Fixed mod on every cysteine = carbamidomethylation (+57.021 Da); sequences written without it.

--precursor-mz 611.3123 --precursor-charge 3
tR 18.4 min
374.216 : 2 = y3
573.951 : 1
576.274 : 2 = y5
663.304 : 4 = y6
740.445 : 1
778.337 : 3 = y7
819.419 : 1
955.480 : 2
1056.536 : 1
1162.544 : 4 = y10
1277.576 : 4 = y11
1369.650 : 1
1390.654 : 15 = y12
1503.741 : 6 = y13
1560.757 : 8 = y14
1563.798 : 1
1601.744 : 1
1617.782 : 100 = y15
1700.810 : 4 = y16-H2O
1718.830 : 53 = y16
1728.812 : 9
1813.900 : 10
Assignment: LTGGLLDRLDDSSDQAR - high
Modified residues: none; Elemental formula: C74H126N24O30; Error: +4.3 ppm; Cleavages seen: 11 of 16; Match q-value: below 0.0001; Protein match: Ankyrin-3 (Ank3, G5E8K5); Species: Mus musculus; Residues whose order the peaks leave open: R8-D10, S13-D14, Q15-R17

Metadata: The sample originates from Mus musculus. Sample conditions: extract: BONCAT-labelled protein enrichment (DBCO beads). Protease for the digest: trypsin. MS instrument: timsTOF Pro.